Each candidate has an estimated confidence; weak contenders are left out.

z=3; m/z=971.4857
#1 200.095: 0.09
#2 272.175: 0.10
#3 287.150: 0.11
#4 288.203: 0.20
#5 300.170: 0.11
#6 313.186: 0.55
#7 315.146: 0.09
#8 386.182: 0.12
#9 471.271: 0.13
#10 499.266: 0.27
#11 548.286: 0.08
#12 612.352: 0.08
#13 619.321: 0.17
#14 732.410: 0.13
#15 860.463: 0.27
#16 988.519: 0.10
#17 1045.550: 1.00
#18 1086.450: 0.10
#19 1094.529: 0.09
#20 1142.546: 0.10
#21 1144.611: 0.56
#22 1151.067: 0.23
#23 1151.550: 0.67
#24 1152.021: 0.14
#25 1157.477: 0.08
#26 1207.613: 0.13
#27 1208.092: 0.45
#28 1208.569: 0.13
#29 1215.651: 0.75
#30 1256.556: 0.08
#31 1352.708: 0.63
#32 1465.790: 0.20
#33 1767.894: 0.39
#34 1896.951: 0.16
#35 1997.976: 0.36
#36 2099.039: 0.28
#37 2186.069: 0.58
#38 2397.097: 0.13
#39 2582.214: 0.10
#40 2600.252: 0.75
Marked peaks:
1045.550 y10
1215.651 y12
2600.252 y25
1352.708 y13
2186.069 y22
1144.611 y11
313.186 b3
1767.894 y18
1997.976 y20
2099.039 y21
860.463 y8
499.266 b4
288.203 y2
1465.790 y14
619.321 y5
1896.951 y19
732.410 y6
471.271 a4
386.182 internal-AQW
300.170 internal-WL
287.150 internal-QW-CO
1142.546 y23-NH3++
2582.214 y25-H2O
988.519 y9
272.175 internal-WL-CO
315.146 internal-QW
612.352 b5
548.286 y4
Possible peptides:
1. IAQWLDSTTEGGGMLHAVGQGALAMEIR, probability 0.99
Modified residues: none; Monoisotopic mass: 2911.4320 Da; Mass error: +1.1 ppm; Explained intensity: 78%; Species: Sordaria macrospora; Precursor neutral mass: 2911.435 Da; Residues the ladder does not order: I1-Q3, G11-M14, G21-A22, M25-E26, I27-R28

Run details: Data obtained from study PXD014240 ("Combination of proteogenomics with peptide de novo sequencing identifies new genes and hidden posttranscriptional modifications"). The origin of the sample is Sordaria macrospora. Recorded for this sample: strain: R19027 (wild type); genotype: wild type; genome: PRJNA391581; material: mycelium; time: 7 days; medium: BMM liquid medium; method: trypsin digestion, pH 8. For digestion, trypsin was used.